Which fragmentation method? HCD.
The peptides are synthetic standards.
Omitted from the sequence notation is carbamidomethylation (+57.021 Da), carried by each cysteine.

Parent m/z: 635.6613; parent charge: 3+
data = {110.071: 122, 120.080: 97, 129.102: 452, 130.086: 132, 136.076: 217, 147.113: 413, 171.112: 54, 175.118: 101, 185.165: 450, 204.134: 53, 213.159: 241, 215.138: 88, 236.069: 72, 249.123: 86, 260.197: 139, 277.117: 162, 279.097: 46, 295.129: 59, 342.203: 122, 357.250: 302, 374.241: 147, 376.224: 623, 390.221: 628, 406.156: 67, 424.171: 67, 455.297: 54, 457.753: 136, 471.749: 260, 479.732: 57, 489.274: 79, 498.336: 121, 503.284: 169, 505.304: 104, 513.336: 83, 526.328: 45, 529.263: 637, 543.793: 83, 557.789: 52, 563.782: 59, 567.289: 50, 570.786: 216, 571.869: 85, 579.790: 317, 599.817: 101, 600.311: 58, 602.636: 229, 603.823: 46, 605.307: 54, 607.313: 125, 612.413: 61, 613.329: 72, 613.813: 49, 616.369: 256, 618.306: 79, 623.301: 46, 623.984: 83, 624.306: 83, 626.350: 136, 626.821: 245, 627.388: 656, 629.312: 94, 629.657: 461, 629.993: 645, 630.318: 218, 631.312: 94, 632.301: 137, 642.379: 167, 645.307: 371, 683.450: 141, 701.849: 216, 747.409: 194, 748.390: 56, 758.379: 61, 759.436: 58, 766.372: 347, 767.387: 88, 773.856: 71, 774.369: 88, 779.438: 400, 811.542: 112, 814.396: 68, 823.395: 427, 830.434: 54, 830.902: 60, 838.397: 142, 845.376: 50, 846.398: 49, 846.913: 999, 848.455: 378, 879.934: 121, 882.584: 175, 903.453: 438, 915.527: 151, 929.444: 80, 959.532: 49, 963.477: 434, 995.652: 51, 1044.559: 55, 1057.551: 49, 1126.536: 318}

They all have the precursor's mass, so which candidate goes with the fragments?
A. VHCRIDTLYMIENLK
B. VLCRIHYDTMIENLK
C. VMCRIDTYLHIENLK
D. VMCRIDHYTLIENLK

B, VLCRIHYDTMIENLK.

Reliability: 99%
Peaks accounted for:
y1: 147.113
y2: 260.197
y3: 374.241
y4: 503.284
y5: 616.369
y6: 747.409
y7: 848.455
y8: 963.477
y9: 1126.536
y9++: 563.782
y10++: 632.301
y13++: 846.913
y14++: 903.453
y14+++: 602.636
b2: 213.159
b5: 642.379
b6: 779.438
b6++: 390.221
b7++: 471.749
b8++: 529.263
b9++: 579.790
b10++: 645.307
b11++: 701.849
b12++: 766.372
b13++: 823.395
b14++: 879.934
y1-H2O: 129.102
y1-NH3: 130.086
y7-H2O: 830.434
y10-H2O++: 623.301
y12-NH3++: 758.379
y13-NH3++: 838.397
b9-H2O++: 570.786
b13-H2O++: 814.396
a2: 185.165
precursor-H2O+++: 629.657
precursor-NH3+++: 629.993
internal YD: 279.097
Imm-H: 110.071
Imm-Y: 136.076